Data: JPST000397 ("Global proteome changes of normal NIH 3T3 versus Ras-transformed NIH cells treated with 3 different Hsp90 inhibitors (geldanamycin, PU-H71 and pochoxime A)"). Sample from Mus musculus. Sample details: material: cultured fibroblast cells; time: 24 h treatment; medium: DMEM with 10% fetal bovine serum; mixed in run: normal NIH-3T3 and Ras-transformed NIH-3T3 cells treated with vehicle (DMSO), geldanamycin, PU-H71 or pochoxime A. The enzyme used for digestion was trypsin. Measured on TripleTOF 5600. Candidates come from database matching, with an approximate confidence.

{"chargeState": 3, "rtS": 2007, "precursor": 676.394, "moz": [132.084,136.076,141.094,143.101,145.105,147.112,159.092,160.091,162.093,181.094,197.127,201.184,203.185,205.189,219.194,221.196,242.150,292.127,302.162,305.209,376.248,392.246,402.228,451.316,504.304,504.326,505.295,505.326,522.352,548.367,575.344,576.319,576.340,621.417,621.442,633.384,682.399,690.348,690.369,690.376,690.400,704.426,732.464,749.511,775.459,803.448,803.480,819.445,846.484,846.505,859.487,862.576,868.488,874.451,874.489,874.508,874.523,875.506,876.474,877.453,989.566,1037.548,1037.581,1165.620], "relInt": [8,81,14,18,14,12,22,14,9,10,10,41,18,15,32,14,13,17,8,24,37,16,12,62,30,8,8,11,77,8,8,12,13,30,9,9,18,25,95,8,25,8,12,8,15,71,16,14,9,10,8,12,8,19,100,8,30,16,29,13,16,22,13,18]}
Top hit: [+304.2054]-AQADLAYQLQVAK[+304.2054] [0.99]
Intensity explained: 47% | Bonds covered: 11 of 12 | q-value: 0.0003 | Protein: Flotillin-1 (Flot1, O08917) | Location: 232-244 | Residues the ladder does not order: L9-Q10
Labelled peaks: 136.08 Imm-Y; 242.15 internal QL; 292.13 internal YQ; 305.21 tag ion; 376.25 b1; 451.32 y1; 504.30 b2; 505.33 y2-NH3; 522.35 y2; 575.34 b3; 621.42 y3; 690.38 b4; 732.46 y4-NH3; 775.46 a5; 803.45 b5; 862.58 y5; 874.49 b6; 1037.55 b7; 1165.62 b8